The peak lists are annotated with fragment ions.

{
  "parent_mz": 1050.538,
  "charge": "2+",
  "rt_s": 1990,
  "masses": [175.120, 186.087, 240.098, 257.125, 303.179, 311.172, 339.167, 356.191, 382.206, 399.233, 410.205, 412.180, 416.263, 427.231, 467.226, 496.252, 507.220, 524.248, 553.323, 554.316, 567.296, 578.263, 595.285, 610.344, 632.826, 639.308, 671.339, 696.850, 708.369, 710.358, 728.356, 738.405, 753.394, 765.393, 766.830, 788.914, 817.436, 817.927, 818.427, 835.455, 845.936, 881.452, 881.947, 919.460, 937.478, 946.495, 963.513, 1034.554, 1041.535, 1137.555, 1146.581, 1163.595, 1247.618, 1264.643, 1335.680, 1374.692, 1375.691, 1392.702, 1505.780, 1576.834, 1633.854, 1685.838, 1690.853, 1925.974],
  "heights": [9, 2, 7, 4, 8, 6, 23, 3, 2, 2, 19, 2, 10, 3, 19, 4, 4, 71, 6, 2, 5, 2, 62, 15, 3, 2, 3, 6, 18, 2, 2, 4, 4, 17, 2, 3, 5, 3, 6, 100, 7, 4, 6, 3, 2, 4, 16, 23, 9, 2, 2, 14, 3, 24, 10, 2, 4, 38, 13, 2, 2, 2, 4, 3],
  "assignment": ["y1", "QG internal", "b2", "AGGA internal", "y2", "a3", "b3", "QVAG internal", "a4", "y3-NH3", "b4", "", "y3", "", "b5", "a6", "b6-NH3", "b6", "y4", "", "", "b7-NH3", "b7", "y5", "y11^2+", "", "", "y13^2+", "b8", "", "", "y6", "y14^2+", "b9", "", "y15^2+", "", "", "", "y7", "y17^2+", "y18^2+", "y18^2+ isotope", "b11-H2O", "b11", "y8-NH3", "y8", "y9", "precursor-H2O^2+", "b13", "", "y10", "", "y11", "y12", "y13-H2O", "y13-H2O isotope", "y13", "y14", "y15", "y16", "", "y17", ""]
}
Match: (-17.03)-QQVAGGALGATEAQPQGHLQR [secure, 99%]
Intensity explained: 93% | Precursor neutral mass: 2099.061 Da | Stretches of unproven order: Q1-Q2

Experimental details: The sample is from Homo sapiens. Fragmentation | HCD.